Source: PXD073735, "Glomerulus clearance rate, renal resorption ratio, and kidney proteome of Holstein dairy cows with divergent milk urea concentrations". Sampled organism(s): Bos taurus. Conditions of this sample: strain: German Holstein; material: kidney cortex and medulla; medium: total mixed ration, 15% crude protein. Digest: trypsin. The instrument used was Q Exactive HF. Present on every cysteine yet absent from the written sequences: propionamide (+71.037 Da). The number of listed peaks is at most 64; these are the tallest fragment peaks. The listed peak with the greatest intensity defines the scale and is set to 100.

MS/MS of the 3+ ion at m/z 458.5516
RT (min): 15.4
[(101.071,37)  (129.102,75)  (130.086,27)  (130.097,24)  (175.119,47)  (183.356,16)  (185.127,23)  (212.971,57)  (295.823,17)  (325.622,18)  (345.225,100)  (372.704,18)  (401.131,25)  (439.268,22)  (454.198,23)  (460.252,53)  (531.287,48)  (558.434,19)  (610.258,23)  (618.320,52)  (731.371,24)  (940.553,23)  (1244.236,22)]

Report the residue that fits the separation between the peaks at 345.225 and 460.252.
The distance between the peaks is 115.027, which fits the residue mass of aspartate (D), 115.027.

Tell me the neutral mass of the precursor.
Result 1372.633 Da; calc: (m/z − 1.00728) × 3.

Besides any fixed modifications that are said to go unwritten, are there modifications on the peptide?
None.

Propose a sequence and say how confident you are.
NPQNSSQSADGLR (0.99)

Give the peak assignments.
imm(Q)	101.071
y1	175.119
y3	345.225
y4	460.252
y5	531.287
b6-H2O	610.258
y6	618.320

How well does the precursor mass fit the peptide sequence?
Calculated m/z: 458.5516; error: -0.1 ppm.